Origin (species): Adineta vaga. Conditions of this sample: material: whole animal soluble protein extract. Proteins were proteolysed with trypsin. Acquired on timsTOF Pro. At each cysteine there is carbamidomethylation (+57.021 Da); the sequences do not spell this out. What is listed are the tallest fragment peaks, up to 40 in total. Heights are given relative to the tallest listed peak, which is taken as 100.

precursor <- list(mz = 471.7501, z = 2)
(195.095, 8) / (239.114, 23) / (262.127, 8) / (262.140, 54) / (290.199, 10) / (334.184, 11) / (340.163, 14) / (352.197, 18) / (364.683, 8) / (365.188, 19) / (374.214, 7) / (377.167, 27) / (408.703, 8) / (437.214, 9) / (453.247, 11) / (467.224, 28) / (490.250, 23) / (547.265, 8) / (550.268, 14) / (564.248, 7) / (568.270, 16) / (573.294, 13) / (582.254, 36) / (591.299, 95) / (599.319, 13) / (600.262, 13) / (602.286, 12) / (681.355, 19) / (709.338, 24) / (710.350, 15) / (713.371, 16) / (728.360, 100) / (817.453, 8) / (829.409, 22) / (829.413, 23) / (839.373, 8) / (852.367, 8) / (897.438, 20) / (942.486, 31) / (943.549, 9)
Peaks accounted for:
- 239.114: internal TH
- 262.140: y2
- 334.184: b3-18
- 340.163: internal THT
- 352.197: b3
- 364.683: y6^2+
- 377.167: y3
- 453.247: b4
- 467.224: internal HTLD
- 490.250: y4
- 573.294: y5-18
- 591.299: y5
- 681.355: b6
- 710.350: y6-18
- 728.360: y6
- 829.409: y7
- 942.486: p
Putative peptide: LTHTLDDK (confidence 99%)
Formula: C40H67N11O15
Precursor error: +4.1 ppm
Share of listed intensity explained: 63%
Bond coverage: 6 of 7
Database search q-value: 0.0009
Measured neutral mass: 941.486 Da
Stretches of unproven order: D7-K8